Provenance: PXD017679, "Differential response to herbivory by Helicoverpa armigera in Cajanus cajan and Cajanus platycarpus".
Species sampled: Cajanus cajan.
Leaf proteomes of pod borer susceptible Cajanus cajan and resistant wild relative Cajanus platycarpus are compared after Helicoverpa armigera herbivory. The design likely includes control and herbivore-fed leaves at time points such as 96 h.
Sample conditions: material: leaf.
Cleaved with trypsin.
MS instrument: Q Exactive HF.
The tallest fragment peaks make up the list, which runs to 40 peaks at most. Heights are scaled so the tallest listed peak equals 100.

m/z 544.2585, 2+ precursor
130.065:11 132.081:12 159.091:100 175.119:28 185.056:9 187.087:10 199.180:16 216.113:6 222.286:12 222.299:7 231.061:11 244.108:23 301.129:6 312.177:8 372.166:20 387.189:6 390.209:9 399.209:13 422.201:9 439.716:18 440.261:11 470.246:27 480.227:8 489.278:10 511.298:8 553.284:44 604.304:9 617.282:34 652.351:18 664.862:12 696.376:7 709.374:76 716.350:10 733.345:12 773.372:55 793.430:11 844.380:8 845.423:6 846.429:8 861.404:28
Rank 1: AGWGVM(ox)ASHR
Est. probability: 0.99
Mods: oxidation on M6; Chemical formula: C46H70N16O13S; Error: -0.4 ppm; From protein: phosphopyruvate hydratase (KK1_010181, A0A151TV65); Protein positions: 381-390; Measured neutral mass: 1086.502 Da
Identified fragments: 159.091 (immonium W), 175.119 (y1+), 216.113 (int(GW-CO)), 244.108 (int(GW)), 301.129 (int(GWG)), 312.177 (y2+), 372.166 (b4+), 387.189 (y7++), 399.209 (y3+), 470.246 (y4+), 480.227 (y8++), 553.284 (y5-CH4SO+), 617.282 (y5+), 652.351 (y6-CH4SO+), 709.374 (y7-CH4SO+), 716.350 (y6+), 773.372 (y7+)